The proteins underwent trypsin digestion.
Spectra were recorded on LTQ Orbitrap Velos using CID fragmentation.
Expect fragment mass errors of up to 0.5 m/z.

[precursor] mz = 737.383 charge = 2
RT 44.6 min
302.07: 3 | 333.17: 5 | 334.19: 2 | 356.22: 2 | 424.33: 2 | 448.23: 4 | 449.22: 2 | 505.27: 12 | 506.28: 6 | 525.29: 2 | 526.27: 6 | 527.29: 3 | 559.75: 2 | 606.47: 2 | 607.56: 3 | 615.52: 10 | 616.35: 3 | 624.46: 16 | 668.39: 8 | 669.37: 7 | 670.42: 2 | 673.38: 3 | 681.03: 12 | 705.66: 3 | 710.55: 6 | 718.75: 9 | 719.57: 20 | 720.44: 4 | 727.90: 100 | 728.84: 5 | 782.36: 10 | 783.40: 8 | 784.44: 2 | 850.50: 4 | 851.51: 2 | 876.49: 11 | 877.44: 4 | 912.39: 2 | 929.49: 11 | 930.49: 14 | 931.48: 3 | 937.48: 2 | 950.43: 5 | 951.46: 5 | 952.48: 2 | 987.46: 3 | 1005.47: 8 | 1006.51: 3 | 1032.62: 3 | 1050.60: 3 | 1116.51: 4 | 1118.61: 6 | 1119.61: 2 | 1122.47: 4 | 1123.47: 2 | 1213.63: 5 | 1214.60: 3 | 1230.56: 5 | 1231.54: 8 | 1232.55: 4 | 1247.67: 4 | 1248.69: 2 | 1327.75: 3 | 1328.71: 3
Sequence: ILELEHDSLYNK
ID confidence: 99%
Modified residues: none
Monoisotopic mass: 1472.7511 Da
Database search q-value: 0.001
Precursor neutral mass: 1472.751 Da
Order taken from the database: H6-D7
Peak labels: 356.22 is b3; 424.33 is y3; 606.47 is y5-H2O; 615.52 is y10-H2O(2+); 624.46 is y5 or y10(2+); 681.03 is y11(2+); 727.90 is precursor-H2O(2+); 850.50 is b7; 851.51 is b7+i; 876.49 is y7; 877.44 is y7+i; 937.48 is b8; 987.46 is y8-H2O; 1005.47 is y8; 1006.51 is y8+i; 1032.62 is b9-H2O; 1050.60 is b9; 1118.61 is y9; 1119.61 is y9+i; 1213.63 is b10; 1214.60 is b10+i; 1230.56 is y10-NH3; 1247.67 is y10; 1248.69 is y10+i; 1327.75 is b11; 1328.71 is b11+i